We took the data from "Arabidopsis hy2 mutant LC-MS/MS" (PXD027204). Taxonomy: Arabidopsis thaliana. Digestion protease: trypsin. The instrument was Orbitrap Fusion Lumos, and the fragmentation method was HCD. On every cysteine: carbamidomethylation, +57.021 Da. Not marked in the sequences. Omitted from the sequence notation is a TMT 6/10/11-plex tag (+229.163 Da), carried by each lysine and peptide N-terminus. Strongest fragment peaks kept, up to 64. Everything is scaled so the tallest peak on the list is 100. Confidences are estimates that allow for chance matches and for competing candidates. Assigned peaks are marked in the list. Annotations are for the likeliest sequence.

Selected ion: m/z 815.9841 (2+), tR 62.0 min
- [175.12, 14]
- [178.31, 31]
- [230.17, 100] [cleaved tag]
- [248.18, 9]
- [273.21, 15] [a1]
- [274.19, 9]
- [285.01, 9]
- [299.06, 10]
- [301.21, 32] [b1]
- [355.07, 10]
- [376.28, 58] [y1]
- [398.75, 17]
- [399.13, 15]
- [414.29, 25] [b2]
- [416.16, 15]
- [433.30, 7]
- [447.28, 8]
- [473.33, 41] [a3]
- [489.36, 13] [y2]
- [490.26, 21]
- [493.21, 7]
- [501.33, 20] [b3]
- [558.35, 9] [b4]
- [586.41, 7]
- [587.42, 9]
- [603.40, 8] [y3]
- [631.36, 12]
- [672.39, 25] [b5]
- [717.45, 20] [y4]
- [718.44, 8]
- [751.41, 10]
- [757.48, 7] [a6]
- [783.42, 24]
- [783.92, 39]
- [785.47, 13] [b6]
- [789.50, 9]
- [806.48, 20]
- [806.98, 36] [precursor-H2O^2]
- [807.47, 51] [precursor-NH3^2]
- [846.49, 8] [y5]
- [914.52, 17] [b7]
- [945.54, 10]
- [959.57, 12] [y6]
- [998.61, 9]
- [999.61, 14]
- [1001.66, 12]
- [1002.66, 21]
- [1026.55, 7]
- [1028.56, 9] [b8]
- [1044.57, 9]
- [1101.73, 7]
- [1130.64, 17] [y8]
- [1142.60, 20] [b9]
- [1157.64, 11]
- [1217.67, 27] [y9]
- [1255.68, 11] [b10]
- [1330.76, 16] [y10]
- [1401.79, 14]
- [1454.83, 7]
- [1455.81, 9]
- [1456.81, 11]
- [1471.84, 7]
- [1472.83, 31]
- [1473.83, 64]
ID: ALSGNLENNLK
Probability: 99%
Calculated mass: 1629.9456 Da
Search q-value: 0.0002
Residues whose order the peaks leave open: none